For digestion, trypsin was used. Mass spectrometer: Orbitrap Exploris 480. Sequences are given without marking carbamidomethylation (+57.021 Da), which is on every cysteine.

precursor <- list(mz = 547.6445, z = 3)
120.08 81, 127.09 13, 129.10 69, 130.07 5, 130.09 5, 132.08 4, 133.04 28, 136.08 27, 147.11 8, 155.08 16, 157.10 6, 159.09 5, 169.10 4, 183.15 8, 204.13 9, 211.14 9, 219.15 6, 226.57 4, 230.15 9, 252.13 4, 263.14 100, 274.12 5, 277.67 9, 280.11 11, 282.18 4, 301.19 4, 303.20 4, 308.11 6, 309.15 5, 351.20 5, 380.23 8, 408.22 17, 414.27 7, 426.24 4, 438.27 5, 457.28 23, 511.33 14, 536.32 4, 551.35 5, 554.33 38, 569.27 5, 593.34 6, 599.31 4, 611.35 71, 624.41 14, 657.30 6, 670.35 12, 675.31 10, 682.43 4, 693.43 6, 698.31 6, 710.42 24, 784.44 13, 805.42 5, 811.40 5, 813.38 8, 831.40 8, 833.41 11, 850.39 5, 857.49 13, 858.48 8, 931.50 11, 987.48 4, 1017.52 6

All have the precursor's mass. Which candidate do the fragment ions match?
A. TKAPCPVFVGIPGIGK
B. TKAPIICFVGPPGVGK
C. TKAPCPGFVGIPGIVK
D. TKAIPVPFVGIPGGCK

Answer: B

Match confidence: confident
Explained peaks:
- immonium F, 120.08
- internal GP-CO, 127.09
- y1-H2O, 129.10
- y1-NH3, 130.09
- immonium C(cam), 133.04
- y1, 147.11
- internal GP, 155.08
- internal VG, 157.10
- internal AP, 169.10
- internal PI-CO, 183.15
- y2, 204.13
- internal PI, 211.14
- b2, 230.15
- internal GPP, 252.13
- internal IC, 274.12
- y6++, 277.67
- internal CF-CO, 280.11
- internal API, 282.18
- b3, 301.19
- y3, 303.20
- internal CF, 308.11
- internal GPPG, 309.15
- internal VGPP, 351.20
- b4-H2O, 380.23
- internal PPGVG, 408.22
- y5, 457.28
- b5, 511.33
- y6, 554.33
- y7, 611.35
- b6, 624.41
- y8, 710.42
- b7, 784.44
- y9, 857.49
- b8, 931.50
- y10, 1017.52